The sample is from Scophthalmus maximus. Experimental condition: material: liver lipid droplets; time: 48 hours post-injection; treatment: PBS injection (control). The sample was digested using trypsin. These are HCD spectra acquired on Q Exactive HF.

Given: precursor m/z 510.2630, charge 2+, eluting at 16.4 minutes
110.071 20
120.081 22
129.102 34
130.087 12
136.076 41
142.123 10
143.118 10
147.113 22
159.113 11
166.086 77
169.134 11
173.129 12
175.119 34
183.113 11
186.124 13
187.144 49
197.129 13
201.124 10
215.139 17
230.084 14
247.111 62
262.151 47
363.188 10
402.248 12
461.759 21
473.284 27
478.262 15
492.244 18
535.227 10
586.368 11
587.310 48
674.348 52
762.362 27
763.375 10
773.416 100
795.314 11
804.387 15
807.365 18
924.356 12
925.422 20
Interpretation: VM[Oxidation]VSPLDSR (0.99)
Error: -0.3 ppm
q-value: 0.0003
Neutral mass: 1018.511 Da
Residues the ladder does not order: V1-M2, P5-D7
Fragment ions:
175.119: y1
183.113: b2-CH4SO
247.111: b2
262.151: y2
478.262: parent-CH4SO(2+)
587.310: y5
674.348: y6
773.416: y7